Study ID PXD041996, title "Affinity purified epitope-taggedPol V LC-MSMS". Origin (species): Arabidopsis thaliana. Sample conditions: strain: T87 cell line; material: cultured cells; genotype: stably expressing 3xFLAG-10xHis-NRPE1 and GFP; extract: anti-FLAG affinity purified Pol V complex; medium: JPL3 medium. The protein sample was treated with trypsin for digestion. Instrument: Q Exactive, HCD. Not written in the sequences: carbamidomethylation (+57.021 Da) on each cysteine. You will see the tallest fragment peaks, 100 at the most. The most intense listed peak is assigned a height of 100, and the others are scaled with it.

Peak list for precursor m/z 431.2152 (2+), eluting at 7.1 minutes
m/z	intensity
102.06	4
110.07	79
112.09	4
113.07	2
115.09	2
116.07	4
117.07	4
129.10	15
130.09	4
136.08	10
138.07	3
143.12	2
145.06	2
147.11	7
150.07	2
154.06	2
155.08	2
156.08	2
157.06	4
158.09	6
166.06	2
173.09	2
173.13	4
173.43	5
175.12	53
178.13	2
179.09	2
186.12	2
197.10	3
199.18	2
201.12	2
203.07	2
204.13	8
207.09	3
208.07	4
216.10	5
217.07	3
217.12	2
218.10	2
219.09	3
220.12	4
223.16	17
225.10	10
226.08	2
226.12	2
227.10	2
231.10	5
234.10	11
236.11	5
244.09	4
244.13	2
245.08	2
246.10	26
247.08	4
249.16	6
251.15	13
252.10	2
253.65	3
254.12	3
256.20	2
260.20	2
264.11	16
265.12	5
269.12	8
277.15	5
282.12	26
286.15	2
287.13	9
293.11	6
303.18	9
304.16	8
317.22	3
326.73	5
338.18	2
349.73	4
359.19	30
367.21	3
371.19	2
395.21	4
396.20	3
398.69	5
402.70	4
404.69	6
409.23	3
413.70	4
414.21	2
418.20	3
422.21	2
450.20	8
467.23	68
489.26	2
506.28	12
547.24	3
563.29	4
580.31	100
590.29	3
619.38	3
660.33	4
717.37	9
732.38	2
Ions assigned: {"imm E": 102.06, "imm H": 110.07, "imm R-NH3": 112.09, "a2+": 117.07, "imm Y": 136.08, "b2+": 145.06, "y1-NH3+": 158.09, "y1+": 175.12, "internal SH-CO": 197.10, "internal SH-H2O": 207.09, "internal HL-CO": 223.16, "internal SH": 225.10, "internal LY-CO": 249.16, "internal HL": 251.15, "a3+": 254.12, "b3-H2O+": 264.11, "internal YE-CO": 265.12, "internal LY": 277.15, "b3+": 282.12, "y2-H2O+": 286.15, "y2-NH3+": 287.13, "internal YE": 293.11, "y2+": 304.16, "internal SHL": 338.18, "y5++": 359.19, "a4+": 367.21, "b4+": 395.21, "y6++": 402.70, "parent-H2O++": 422.21, "y3-NH3+": 450.20, "y3+": 467.23, "y4-NH3+": 563.29, "y4+": 580.31, "y5+": 717.37}
Peptide: GSHLYER
Estimated confidence: very high
Runners-up: n/a
Share of listed intensity explained: 67%
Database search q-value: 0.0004
Neutral mass: 860.416 Da
Order taken from the database: none